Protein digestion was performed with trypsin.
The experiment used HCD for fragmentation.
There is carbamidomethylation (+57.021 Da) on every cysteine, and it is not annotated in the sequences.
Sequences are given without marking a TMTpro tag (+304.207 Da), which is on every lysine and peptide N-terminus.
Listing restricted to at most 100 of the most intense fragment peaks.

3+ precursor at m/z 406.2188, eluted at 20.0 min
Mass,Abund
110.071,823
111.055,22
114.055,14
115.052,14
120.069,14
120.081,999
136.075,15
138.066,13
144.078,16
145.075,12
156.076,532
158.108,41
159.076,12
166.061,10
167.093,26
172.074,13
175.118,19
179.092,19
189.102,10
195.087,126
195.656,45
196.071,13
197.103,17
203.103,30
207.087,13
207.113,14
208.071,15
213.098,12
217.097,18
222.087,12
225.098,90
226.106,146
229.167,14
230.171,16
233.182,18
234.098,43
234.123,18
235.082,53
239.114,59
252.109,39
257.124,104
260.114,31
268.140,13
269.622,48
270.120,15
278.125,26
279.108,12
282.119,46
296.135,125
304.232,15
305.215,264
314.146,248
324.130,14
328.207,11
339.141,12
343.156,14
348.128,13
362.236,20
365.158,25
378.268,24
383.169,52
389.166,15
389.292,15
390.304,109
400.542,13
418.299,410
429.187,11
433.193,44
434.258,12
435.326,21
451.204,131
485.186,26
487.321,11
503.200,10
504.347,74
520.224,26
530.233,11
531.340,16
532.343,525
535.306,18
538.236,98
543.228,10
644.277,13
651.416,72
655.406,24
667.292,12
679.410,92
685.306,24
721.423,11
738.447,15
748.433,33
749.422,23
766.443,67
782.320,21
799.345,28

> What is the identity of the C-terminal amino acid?
The residue is histidine (H).

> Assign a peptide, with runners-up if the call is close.
LNFSHGTH, near certain

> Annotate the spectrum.
imm F: 120.081
imm H: 110.071
y1: 156.076
b2: 532.343
b1: 418.299
cleaved tag: 305.215
y3: 314.146
y4^2+: 226.106
y4: 451.204
HG internal: 195.087
y3-H2O: 296.135
a1: 390.304
y2: 257.124
y5: 538.236
b3: 679.410
SH internal: 225.098
a2: 504.347
a3: 651.416
b4: 766.443
y2-H2O: 239.114
SHGT internal: 383.169
y5^2+: 269.622
SHG internal: 282.119
y4-H2O: 433.193
b4-H2O: 748.433
y7: 799.345
y5-H2O: 520.224
HG-CO internal: 167.093
y6: 685.306
b4-NH3: 749.422
y7-NH3: 782.320
SH-CO internal: 197.103
a4: 738.447
y6^2+: 343.156
SH-H2O internal: 207.087
prec-NH3^3+: 400.542
y1-H2O: 138.066
y6-H2O: 667.292
GT internal: 159.076
FSHG internal: 429.187

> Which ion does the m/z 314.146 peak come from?
The signal at m/z 314.146 is annotated y3: the last 3 residues (GTH), charge 1+.